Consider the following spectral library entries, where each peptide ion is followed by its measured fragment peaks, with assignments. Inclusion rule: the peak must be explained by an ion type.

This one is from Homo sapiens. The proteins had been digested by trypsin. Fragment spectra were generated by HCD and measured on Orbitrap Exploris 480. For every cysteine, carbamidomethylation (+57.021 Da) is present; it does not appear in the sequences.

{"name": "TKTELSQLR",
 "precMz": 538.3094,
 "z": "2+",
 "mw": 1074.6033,
 "ms2": [[175.120, 6.1, "y1"], [212.140, 6.7, "b2-H2O"], [213.125, 1.9, "b2-NH3"], [230.151, 22.6, "b2"], [231.098, 1.8, "internal TE"], [288.204, 1.0, "y2"], [313.188, 1.5, "b3-H2O"], [331.199, 3.9, "b3"], [416.263, 1.8, "y3"], [478.782, 1.4, "y8-H2O^2"], [479.275, 1.0, "y8-NH3^2"], [487.786, 6.6, "y8^2"], [503.295, 10.5, "y4"], [529.306, 7.1, "prec-H2O^2"], [616.380, 15.4, "y5"], [727.412, 1.5, "y6-H2O"], [745.422, 23.9, "y6"], [828.459, 13.6, "y7-H2O"], [846.470, 100.0, "y7"]]}
Chance of being right: 99%

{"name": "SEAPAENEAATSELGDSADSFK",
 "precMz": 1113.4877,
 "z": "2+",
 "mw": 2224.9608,
 "ms2": [[141.102, 14.4, "internal AP-CO"], [147.113, 18.2, "y1"], [169.097, 41.8, "internal AP"], [189.087, 13.2, "a2"], [217.083, 49.1, "b2"], [240.134, 10.1, "internal APA"], [288.119, 19.1, "b3"], [294.181, 11.8, "y2"], [298.140, 60.7, "internal EAP"], [369.177, 15.3, "internal EAPA"], [381.214, 27.9, "y3"], [385.172, 12.2, "b4"], [412.182, 33.1, "internal PAEN"], [456.209, 10.5, "b5"], [496.240, 13.5, "y4"], [541.225, 38.5, "internal PAENE"], [567.282, 10.0, "y5"], [585.252, 16.4, "b6"], [612.263, 34.9, "internal PAENEA"], [654.312, 43.0, "y6"], [769.335, 16.4, "y7"], [811.314, 11.8, "b8-NH3"], [826.358, 73.3, "y8"], [828.342, 10.3, "b8"], [939.440, 60.6, "y9"], [960.930, 13.7, "y19-H2O^2"], [961.425, 29.2, "y19-NH3^2"], [969.931, 46.0, "y19^2"], [970.431, 62.2, "y19^2 M+1"], [996.947, 12.9, "y20-NH3^2"], [1005.448, 14.0, "y20^2"], [1068.487, 30.4, "y10"], [1155.516, 74.8, "y11"], [1238.550, 9.9, "y12-H2O"], [1256.564, 100.0, "y12"], [1309.589, 14.5, "y13-H2O"], [1327.603, 85.4, "y13"], [1380.623, 12.6, "y14-H2O"], [1398.642, 87.1, "y14"], [1509.675, 11.5, "y15-H2O"], [1527.682, 29.0, "y15"], [1641.728, 48.9, "y16"], [1770.766, 21.3, "y17"], [1841.801, 10.0, "y18"]]}
Chance of being right: 99%

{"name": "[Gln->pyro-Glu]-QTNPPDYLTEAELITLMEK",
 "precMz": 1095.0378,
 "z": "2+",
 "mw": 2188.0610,
 "ms2": [[129.102, 18.2, "y1-H2O"], [147.113, 22.8, "y1"], [258.145, 12.2, "y2-H2O"], [276.155, 20.3, "y2"], [310.140, 64.5, "internal PPD"], [327.130, 23.3, "b3"], [407.196, 24.8, "y3"], [424.183, 15.2, "b4"], [473.204, 17.1, "internal PPDY"], [520.281, 18.2, "y4"], [586.285, 18.2, "internal PPDYL"], [619.234, 13.3, "b6-NH3"], [621.328, 47.9, "y5"], [636.263, 26.8, "b6"], [734.412, 15.6, "y6"], [799.322, 14.7, "b7"], [847.496, 14.6, "y7"], [922.967, 10.5, "y16-H2O^2"], [923.470, 15.3, "y16-NH3^2"], [931.976, 70.6, "y16^2"], [932.478, 100.0, "y16^2 M+1"], [976.544, 13.6, "y8"], [1047.580, 22.3, "y9"], [1277.667, 49.8, "y11"], [1390.754, 36.4, "y12"], [1553.818, 12.3, "y13"], [1554.815, 13.2, "y13 M+1"], [1765.899, 19.5, "y15"]]}
Chance of being right: 99%

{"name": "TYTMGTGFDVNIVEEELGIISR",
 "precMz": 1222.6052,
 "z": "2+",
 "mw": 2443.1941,
 "ms2": [[120.081, 17.7, "imm(F)"], [136.076, 26.1, "imm(Y)"], [159.077, 6.2, "internal GT"], [173.128, 13.8, "internal IS-CO"], [175.119, 29.0, "y1"], [201.123, 9.3, "internal IS"], [205.099, 5.7, "internal GF"], [237.123, 36.4, "a2"], [262.151, 28.7, "y2"], [265.118, 32.0, "b2"], [290.117, 8.6, "internal TMG"], [348.155, 29.5, "b3-H2O"], [366.165, 29.5, "b3"], [375.235, 42.6, "y3"], [391.163, 5.9, "internal TMGT"], [488.319, 8.4, "y4"], [536.213, 6.2, "b5-H2O"], [545.340, 32.4, "y5"], [658.422, 26.3, "y6"], [694.285, 8.7, "b7-H2O"], [787.464, 17.6, "y7"], [916.512, 20.9, "y8"], [974.388, 5.7, "b9"], [1027.549, 5.9, "y9-H2O"], [1045.552, 62.7, "y9"], [1144.620, 100.0, "y10"], [1257.710, 33.2, "y11"], [1371.748, 82.1, "y12"], [1470.822, 33.0, "y13"], [1585.843, 53.0, "y14"], [1732.905, 25.0, "y15"], [1789.936, 51.5, "y16"], [1890.983, 13.3, "y17"], [1891.984, 17.9, "y17 M+1"], [1929.975, 7.7, "y18-H2O"], [1948.004, 37.0, "y18"]]}
Chance of being right: 99%

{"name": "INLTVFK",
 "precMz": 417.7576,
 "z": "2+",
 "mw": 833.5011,
 "ms2": [[120.081, 14.9, "imm(F)"], [129.103, 23.7, "y1-H2O"], [130.087, 12.9, "y1-NH3"], [147.113, 32.9, "y1"], [173.129, 5.2, "internal TV-CO"], [183.113, 25.2, "internal TV-H2O"], [197.129, 4.1, "internal LT-H2O"], [200.140, 18.1, "a2"], [201.124, 8.8, "internal TV"], [211.108, 18.8, "b2-NH3"], [215.140, 4.7, "internal LT"], [219.150, 3.8, "internal VF-CO"], [228.135, 53.7, "b2"], [247.144, 2.5, "internal VF"], [276.171, 10.0, "y2-H2O"], [294.182, 71.5, "y2"], [296.198, 18.0, "internal LTV-H2O"], [311.172, 27.3, "internal NLT-H2O"], [314.208, 3.2, "internal LTV"], [329.182, 10.6, "internal NLT"], [341.218, 2.1, "b3"], [348.193, 2.3, "internal TVF"], [393.250, 27.3, "y3"], [425.238, 1.7, "b4-NH3"], [428.250, 3.9, "internal NLTV"], [461.276, 2.4, "internal LTVF"], [476.287, 1.7, "y4-H2O"], [494.298, 34.3, "y4"], [589.373, 4.2, "y5-H2O"], [607.382, 52.7, "y5"], [703.416, 3.4, "y6-H2O"], [704.399, 40.6, "y6-NH3"], [721.425, 100.0, "y6"]]}
Chance of being right: 99%